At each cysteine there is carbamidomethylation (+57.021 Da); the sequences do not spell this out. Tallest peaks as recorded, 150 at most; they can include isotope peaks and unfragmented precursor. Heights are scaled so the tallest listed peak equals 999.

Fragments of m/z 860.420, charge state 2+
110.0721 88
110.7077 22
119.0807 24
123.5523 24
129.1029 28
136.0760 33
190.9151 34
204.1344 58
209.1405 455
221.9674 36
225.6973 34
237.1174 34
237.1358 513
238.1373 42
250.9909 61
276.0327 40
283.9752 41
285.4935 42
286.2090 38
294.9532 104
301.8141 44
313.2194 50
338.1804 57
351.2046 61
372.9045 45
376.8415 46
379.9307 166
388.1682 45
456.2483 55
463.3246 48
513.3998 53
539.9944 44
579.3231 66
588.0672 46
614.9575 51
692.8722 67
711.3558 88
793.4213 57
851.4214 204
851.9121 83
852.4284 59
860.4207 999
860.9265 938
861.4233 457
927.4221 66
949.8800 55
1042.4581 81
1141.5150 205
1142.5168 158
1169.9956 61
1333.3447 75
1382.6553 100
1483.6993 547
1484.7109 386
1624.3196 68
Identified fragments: [(204.13, "y2 +GK"), (351.20, "y3 +F"), (711.36, "y6 +SWS"), (927.42, "y8 +SE"), (1042.46, "y9 +D"), (1141.52, "y10 +V"), (1382.66, "y12 +QL"), (1483.70, "y13 +T"), (237.14, "b2 +HV"), (338.18, "b3 +T"), (579.32, "b5 +QL"), (793.42, "b7 +VD"), (129.10, "y1-H2O"), (209.14, "a2"), (851.42, "p-H2O(2+)"), (851.91, "p-NH3(2+)"), (860.42, "p(2+)"), (456.25, "int QLVD"), (110.07, "H immonium"), (238.14, "b2 M+1"), (860.93, "p(2+) M+1"), (861.42, "p(2+) M+2"), (1142.52, "y10 M+1"), (1484.71, "y13 M+1")]
Potential peptides:
* HVTQLVDSESWSFGK	very high, 99%
Share of listed intensity explained: 78%; Backbone bonds with an ion: 8 of 14; Source protein: Sister chromatid cohesion protein DCC1 (DSCC1, Q9BVC3); Taxon: Homo sapiens; Neutral mass: 1718.825 Da

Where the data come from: Origin (species): Homo sapiens. Fragmentation = HCD.